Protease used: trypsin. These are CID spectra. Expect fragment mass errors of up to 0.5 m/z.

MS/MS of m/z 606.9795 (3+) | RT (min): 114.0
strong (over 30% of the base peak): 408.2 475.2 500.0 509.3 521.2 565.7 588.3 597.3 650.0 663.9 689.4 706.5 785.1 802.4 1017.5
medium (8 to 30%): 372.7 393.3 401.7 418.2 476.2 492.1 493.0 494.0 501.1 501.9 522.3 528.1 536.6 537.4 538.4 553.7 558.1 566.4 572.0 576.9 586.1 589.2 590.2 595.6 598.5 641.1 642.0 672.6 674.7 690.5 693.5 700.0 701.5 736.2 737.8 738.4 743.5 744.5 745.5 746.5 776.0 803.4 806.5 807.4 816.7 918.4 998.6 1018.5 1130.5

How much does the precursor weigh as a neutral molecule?
1817.917 Da, obtained as 3 × (m/z − 1.00728).

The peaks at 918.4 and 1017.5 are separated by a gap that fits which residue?
Gap of 99.1 observed, consistent with residue mass 99.1 for valine (V).

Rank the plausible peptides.
SYELPDGRVITIGNER 0.90

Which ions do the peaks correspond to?
418.2 y3, 475.2 y4, 588.3 y5, 689.4 y6, 802.4 y7, 401.7 y7(2+), 558.1 y10(2+), 663.9 y12(2+), 785.1 y14(2+), 918.4 b8, 1017.5 b9, 509.3 b9(2+), 1130.5 b10, 565.7 b10(2+), 701.5 b13(2+), 476.2 y4 M+1, 690.5 y6 M+1, 803.4 y7 M+1, 1018.5 b9 M+1

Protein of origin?
Actin-2 (A0A8W8LZA3), residues 240 to 255.

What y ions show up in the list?
y3, y4, y5, y6, y7, y10, y12 and y14.

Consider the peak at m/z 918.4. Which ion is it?
m/z 918.4: b8, the first 8 residues (SYELPDGR), charge 1+.